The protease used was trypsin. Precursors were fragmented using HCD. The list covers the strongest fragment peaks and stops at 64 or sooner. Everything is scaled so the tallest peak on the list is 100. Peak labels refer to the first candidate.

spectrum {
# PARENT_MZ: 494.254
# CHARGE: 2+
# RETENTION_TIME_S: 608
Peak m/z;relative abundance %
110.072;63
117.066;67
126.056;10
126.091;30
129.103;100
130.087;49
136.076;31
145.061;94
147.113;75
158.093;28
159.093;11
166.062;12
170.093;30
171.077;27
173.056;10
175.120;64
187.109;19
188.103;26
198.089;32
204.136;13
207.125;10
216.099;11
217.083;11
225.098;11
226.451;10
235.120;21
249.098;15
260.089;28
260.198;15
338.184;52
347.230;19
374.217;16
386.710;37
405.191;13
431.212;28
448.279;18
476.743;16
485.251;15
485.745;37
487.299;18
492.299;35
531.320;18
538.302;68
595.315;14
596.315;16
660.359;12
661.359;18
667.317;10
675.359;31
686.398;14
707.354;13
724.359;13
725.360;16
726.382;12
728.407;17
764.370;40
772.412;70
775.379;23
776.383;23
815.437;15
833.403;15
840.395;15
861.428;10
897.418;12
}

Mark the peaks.
175.120,y1+
338.184,y2+
538.302,y4+
675.359,y5+
772.412,y6+
386.710,y6++
216.099,b2+
158.093,y1-NH3+
198.089,b2-H2O+
188.103,a2+
485.251,parent-H2O++
485.745,parent-NH3++
110.072,immonium H
136.076,immonium Y

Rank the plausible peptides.
QSPHSLYR - 99%